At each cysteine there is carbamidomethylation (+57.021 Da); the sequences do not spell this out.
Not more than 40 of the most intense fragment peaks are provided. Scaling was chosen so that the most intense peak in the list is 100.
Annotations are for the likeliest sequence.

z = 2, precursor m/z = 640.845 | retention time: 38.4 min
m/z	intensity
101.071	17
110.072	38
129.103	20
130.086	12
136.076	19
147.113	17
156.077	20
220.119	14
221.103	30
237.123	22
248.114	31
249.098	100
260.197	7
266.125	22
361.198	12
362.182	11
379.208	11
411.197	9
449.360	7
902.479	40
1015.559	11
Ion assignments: y1 +K = 147.11 | y2 +L = 260.20 | y8 = 902.48 | y9 +L = 1015.56 | b2 +QH = 266.13 | b3 +L = 379.21 | y1-H2O = 129.10 | y1-NH3 = 130.09 | b2-H2O = 248.11 | b2-NH3 = 249.10 | b3-H2O = 361.20 | b3-NH3 = 362.18 | a1 = 101.07 | int(PGQQ) = 411.20 | immonium H = 110.07
Best match: QHLPGQQMTLK 90%
Modifications: none
Explained intensity: 76%
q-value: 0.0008
Protein's organism: Equus caballus
Neutral mass: 1279.675 Da

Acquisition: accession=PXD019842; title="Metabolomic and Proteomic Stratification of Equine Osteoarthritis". The sample comes from Equus caballus. Sample details: material: synovial fluid; extract: ProteoMiner depleted. Proteins were subjected to digestion with trypsin. Instrument: Q Exactive.